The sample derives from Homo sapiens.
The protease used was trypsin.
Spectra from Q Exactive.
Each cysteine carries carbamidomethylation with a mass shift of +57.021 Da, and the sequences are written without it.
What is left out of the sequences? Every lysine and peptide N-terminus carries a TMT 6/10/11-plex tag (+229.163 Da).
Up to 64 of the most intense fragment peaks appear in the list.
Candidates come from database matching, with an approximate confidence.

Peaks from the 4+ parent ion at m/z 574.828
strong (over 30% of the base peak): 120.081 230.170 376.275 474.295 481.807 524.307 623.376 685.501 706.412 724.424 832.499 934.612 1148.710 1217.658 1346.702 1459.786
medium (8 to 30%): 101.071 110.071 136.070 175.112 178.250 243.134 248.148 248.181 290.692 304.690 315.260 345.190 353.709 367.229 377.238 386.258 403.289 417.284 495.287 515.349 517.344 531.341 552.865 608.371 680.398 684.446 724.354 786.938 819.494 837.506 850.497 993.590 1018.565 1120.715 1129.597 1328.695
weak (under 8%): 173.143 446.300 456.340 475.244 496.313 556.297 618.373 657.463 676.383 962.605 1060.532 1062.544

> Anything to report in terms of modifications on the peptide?
No, none.

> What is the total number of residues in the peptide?
Residue count: 15.

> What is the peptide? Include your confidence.
FFVTLLEAQADYHRK
Match confidence: high
Close rivals: none found

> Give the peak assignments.
101.071: immonium Q, 110.071: immonium H, 120.081: immonium F, 230.170: cleaved tag, 243.134: int. LE, 376.275: y1, 377.238: b1, 496.313: a2, 515.349: y2-NH3, 524.307: b2, 623.376: b3, 706.412: b4-H2O, 724.424: b4, 786.938: y11²⁺, 819.494: b5-H2O, 832.499: y4, 837.506: b5, 1018.565: y6, 1129.597: y7-NH3, 1217.658: y8, 1328.695: y9-H2O, 1346.702: y9, 1459.786: y10

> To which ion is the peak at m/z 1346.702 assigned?
m/z 1346.702 is identified as y9, representing the last 9 residues (EAQADYHRK), charge 1+.

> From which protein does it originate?
Rho GTPase-activating protein 17 (ARHGAP17, Q68EM7), residues 211 to 225.